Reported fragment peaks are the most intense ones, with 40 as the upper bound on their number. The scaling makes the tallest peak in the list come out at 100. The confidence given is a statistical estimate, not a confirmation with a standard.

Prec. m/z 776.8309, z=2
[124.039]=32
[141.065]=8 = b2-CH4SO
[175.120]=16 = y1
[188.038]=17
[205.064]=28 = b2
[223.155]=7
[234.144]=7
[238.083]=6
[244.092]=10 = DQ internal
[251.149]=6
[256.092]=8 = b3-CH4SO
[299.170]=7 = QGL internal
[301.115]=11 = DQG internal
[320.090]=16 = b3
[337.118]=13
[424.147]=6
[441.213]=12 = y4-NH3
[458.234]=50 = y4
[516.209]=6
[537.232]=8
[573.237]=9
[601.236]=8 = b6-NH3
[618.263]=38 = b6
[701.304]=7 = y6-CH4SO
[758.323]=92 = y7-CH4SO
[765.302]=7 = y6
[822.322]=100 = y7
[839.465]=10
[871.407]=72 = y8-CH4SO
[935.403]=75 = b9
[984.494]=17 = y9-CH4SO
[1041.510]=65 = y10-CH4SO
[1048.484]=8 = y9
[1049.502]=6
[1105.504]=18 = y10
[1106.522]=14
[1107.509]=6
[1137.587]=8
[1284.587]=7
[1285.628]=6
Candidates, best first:
1. GM[+15.9949]DQGLLGM[+15.9949]C[+57.0215]PGER 99%
Formula: C60H101N19O23S3 | Calculated monoisotopic mass: 1551.6480 Da | Precursor error: -0.5 ppm | Matched intensity: 79% | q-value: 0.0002

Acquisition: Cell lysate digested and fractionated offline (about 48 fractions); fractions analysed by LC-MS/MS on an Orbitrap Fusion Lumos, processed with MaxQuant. Proteolysis: trypsin. Instrument of acquisition: Orbitrap Fusion Lumos.